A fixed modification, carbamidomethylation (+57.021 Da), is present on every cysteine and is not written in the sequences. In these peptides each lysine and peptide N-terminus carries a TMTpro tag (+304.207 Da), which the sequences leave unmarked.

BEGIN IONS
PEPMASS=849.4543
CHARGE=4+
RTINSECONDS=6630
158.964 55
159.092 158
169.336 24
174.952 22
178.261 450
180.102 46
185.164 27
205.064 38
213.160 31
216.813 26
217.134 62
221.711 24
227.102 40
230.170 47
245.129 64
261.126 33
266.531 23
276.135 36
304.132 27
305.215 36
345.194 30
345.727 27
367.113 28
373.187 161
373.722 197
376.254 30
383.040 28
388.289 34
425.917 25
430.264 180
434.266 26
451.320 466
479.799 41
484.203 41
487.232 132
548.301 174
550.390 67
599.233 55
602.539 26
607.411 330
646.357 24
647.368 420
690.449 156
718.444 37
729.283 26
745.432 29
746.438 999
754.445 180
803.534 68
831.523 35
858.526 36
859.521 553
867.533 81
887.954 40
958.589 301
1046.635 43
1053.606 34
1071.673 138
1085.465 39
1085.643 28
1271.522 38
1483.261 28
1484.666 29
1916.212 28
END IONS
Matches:
1. AGDVVLVIPFQNPEEQDEGWLM[+15.9949]GVK | confident, 99%
Modifications: oxidation on M22; Elemental formula: C141[13C]14H242N32[15N]4O46S; Precursor error: +3.1 ppm; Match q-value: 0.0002; From protein: Myc box-dependent-interacting protein 1 (Bin1, O08539); Precursor neutral mass: 3393.788 Da
Peak annotations: y1 451.320, y2 550.390, y3 607.411, y4 754.445, y5 867.533, y5++ 434.266, y6 1053.606, b1 376.254, b3 548.301, b4 647.368, b5 746.438, b6 859.521, b7 958.589, b8 1071.673, y4-CH4SO 690.449, y5-CH4SO 803.534, y7-CH4SO 1046.635, a5 718.444, a6 831.523, VL-CO internal 185.164, M[+15.9949]G internal 205.064, VL internal 213.160, PF-CO internal 217.134, PE internal 227.102, PF internal 245.129, LM[+15.9949] internal 261.126, FQ internal 276.135, M[+15.9949]GV internal 304.132, PFQ internal 373.187, PEEQ internal 484.203, PFQN internal 487.232, PEEQD internal 599.233, imm W 159.092, tag ion 305.215

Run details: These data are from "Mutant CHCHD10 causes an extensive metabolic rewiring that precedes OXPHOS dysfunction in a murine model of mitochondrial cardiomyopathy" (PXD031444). The sample was prepared from Mus musculus. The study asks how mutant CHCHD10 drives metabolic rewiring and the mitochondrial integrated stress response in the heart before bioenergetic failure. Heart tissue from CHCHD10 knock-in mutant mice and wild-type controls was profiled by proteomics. Sample conditions: material: heart. Digestion protease: trypsin. Spectra were recorded on Orbitrap Fusion Lumos using HCD fragmentation.